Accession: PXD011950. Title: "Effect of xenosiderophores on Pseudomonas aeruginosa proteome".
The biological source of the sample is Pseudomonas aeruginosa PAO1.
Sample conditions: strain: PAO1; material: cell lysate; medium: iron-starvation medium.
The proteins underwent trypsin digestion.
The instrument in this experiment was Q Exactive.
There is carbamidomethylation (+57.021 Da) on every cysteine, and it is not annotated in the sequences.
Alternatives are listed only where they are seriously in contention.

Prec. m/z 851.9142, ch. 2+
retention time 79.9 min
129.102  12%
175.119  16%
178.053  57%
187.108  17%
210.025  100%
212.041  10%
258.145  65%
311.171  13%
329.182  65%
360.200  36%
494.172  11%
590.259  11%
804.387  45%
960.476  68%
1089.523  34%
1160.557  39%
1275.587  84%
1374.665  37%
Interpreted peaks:
175.119	y1
187.108	b2
258.145	b3
311.171	b4-H2O
329.182	b4
360.200	y3
590.259	y5
804.387	y7
960.476	y9
1089.523	y10
1160.557	y11
1275.587	y12
1374.665	y13
Best match: SVAAVDAEGVTLDDGQR [firm, 99%]
Chemical formula: C69H115N21O29; Theoretical neutral mass: 1701.8170 Da; Precursor mass error: -1.8 ppm; Cleavages seen: 11 of 16; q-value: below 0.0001; Source protein: FAD/NAD(P)-binding domain-containing protein (PA2691, Q9I0F1); Residues the ladder does not order: S1-V2, G9-V10, T11-L12, G15-Q16